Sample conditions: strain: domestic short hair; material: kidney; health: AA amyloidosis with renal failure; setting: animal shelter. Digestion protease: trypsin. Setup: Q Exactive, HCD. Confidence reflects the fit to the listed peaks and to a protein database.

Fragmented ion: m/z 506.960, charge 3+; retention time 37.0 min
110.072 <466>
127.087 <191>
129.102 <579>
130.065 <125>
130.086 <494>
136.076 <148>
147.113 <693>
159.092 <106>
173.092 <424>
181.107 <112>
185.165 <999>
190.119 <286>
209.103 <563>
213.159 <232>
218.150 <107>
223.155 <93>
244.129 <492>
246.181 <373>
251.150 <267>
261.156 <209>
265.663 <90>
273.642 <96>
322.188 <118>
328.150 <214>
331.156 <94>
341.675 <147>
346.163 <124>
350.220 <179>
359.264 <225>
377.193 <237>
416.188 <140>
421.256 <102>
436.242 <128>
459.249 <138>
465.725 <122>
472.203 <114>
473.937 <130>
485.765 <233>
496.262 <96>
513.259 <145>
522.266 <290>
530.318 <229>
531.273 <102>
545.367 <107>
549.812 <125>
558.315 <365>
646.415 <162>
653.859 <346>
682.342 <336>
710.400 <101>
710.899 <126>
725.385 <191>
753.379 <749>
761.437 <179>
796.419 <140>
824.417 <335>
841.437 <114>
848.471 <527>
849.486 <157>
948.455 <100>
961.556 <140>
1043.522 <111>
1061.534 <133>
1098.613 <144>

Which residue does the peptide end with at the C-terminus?
K, lysine.

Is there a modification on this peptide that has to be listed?
None to report.

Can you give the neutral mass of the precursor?
(m/z − 1.00728) × 3 = 1517.858 Da.

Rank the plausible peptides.
VLHAHISDTSVIVK, high, 99%

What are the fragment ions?
147.113 y1, 246.181 y2, 359.264 y3, 545.367 y5, 646.415 y6, 761.437 y7, 848.471 y8, 961.556 y9, 1098.613 y10, 549.812 y10^2, 653.859 y12^2, 436.242 y12^3, 710.400 y13^2, 473.937 y13^3, 213.159 b2, 350.220 b3, 421.256 b4, 558.315 b5, 1061.534 b10, 531.273 b10^2, 129.102 y1-H2O, 130.086 y1-NH3, 1043.522 b10-H2O, 522.266 b10-H2O^2, 185.165 a2, 530.318 a5, 181.107 int. HA-CO, 209.103 int. HA, 223.155 int. LH-CO, 251.150 int. LH, 322.188 int. LHA, 346.163 int. HAH, 459.249 int. LHAH, 110.072 imm(H), 710.899 y13^2 M+1